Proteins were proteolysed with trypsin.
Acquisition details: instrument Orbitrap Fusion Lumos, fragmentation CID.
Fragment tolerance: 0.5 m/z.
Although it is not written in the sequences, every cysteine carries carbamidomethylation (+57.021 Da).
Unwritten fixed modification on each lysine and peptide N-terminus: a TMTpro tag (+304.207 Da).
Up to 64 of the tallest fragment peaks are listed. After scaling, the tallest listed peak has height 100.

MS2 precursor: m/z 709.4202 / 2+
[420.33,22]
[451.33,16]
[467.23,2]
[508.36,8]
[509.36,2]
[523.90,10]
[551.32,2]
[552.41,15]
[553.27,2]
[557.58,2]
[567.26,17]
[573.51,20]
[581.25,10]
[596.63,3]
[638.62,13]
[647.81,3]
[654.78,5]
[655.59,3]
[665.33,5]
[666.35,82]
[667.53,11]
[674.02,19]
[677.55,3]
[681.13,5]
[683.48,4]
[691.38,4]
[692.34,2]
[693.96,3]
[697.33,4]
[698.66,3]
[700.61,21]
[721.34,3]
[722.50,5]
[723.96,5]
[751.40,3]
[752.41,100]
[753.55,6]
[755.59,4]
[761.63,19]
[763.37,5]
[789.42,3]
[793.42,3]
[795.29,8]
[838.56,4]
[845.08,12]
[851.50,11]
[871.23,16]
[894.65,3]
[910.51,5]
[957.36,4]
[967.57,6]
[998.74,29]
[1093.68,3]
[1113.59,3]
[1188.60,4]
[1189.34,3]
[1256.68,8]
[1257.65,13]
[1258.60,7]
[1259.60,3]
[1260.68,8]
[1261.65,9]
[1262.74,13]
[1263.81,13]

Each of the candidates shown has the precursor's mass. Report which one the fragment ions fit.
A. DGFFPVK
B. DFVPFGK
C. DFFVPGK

Candidate B.

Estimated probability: 0.99
Peak identities: 420.33 (b1), 451.33 (y1), 508.36 (y2), 509.36 (y2 isotope), 567.26 (b2), 666.35 (b3), 667.53 (b3 isotope), 700.61 (prec-H2O 2+), 752.41 (y4), 753.55 (y4 isotope), 763.37 (b4), 851.50 (y5), 910.51 (b5), 967.57 (b6), 998.74 (y6)